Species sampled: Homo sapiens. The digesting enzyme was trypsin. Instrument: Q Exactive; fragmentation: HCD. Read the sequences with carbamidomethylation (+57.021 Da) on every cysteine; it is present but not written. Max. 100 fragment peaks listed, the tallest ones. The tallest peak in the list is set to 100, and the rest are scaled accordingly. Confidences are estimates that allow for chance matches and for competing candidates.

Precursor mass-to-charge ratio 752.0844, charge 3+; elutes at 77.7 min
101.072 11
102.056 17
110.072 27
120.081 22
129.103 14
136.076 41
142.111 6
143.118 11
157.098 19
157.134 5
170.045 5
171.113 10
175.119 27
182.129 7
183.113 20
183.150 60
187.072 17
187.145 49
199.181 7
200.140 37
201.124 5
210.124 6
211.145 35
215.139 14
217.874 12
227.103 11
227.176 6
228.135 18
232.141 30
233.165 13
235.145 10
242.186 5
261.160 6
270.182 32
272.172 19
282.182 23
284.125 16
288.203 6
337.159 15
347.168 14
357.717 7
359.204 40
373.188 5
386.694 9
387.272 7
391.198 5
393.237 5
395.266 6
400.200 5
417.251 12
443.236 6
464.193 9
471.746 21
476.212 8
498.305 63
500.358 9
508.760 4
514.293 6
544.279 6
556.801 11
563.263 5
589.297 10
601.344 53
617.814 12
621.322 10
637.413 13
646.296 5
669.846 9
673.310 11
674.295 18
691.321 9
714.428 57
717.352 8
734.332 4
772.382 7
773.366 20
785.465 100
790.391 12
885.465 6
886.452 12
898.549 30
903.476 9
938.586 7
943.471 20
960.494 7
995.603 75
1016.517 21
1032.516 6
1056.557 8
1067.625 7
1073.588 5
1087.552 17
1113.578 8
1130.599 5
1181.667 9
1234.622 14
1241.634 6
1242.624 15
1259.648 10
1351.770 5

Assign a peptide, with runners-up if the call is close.
QVYYHVLGLGEPLALK(gg)SPR
Assignment confidence: 99%

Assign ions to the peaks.
m/z 175.119: y1
m/z 272.172: y2
m/z 359.204: y3
m/z 601.344: y4
m/z 714.428: y5
m/z 357.717: y5++
m/z 785.465: y6
m/z 393.237: y6++
m/z 898.549: y7
m/z 995.603: y8
m/z 498.305: y8++
m/z 1181.667: y10
m/z 1351.770: y12
m/z 228.135: b2
m/z 391.198: b3
m/z 691.321: b5
m/z 790.391: b6
m/z 903.476: b7
m/z 960.494: b8
m/z 1073.588: b9
m/z 1130.599: b10
m/z 1259.648: b11
m/z 210.124: b2-H2O
m/z 373.188: b3-H2O
m/z 673.310: b5-H2O
m/z 674.295: b5-NH3
m/z 337.159: b5-H2O++
m/z 772.382: b6-H2O
m/z 773.366: b6-NH3
m/z 386.694: b6-H2O++
m/z 885.465: b7-H2O
m/z 886.452: b7-NH3
m/z 443.236: b7-H2O++
m/z 943.471: b8-NH3
m/z 471.746: b8-H2O++
m/z 1056.557: b9-NH3
m/z 1113.578: b10-NH3
m/z 556.801: b10-H2O++
m/z 1241.634: b11-H2O
m/z 1242.624: b11-NH3
m/z 621.322: b11-H2O++
m/z 669.846: b12-H2O++
m/z 101.072: a1
m/z 200.140: a2
m/z 143.118: int. LG-CO
m/z 171.113: int. LG
m/z 183.150: int. PL-CO
m/z 187.072: int. GE
m/z 211.145: int. PL
m/z 227.103: int. EP
m/z 270.182: int. VLG
m/z 282.182: int. PLA
m/z 284.125: int. GEP
m/z 395.266: int. PLAL
m/z 400.200: int. YHV
m/z 464.193: int. YYH
m/z 563.263: int. VYYH
m/z 102.056: imm. E
m/z 110.072: imm. H
m/z 136.076: imm. Y

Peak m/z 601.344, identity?
The m/z 601.344 peak is y4, meaning the last 4 residues (KSPR), charge 1+.

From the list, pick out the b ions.
b2, b3, b5, b6, b7, b8, b9, b10 and b11.

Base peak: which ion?
The peak at m/z 785.465 is the ion y6, which here means the last 6 residues (ALKSPR), charge 1+.

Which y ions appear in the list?
y1, y2, y3, y4, y5, y6, y7, y8, y10 and y12.